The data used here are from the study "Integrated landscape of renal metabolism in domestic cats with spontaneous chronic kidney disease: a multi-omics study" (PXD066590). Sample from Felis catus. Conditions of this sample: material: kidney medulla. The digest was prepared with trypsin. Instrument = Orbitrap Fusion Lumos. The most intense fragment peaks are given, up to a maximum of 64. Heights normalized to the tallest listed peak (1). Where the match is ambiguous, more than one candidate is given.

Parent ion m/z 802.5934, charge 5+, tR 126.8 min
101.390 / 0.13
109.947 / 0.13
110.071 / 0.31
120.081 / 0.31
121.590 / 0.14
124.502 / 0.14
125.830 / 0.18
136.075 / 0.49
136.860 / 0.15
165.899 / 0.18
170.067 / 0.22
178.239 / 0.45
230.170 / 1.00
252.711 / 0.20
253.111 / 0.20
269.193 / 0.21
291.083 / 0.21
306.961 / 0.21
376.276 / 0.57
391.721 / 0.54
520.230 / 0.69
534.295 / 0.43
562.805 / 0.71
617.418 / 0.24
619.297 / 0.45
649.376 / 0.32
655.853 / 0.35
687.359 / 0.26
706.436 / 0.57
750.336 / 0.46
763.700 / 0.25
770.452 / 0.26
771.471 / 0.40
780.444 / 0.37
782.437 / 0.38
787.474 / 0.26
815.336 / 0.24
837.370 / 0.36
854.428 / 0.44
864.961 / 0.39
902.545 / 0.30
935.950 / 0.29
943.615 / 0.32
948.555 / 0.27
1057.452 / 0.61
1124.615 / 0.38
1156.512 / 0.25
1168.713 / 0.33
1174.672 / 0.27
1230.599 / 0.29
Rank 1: (tmt)-GTHTGVWVGVSGSEASEALSRDPETLVGYSMVGC(cam)QR - very likely
Chemical formula: C167[13C]4H271N48[15N]O58S2 | Matched intensity: 45% | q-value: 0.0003 | Taxon: Felis catus | Measured neutral mass: 4007.931 Da | Stretches of unproven order: G1-V6, W7-V8, V10-S11, G12-E17, A18-L26, G28-Y29, G33-R36
Peak labels:
H immonium	110.07
Y immonium	136.08
intact tag	230.17
b6^2	391.72
y4	520.23
b8^2	534.30
b9^2	562.81
y5	619.30
b11^2	655.85
y6	750.34
b6	782.44
y7	837.37
b17^2	935.95
y9	1057.45
b9	1124.62
y10	1156.51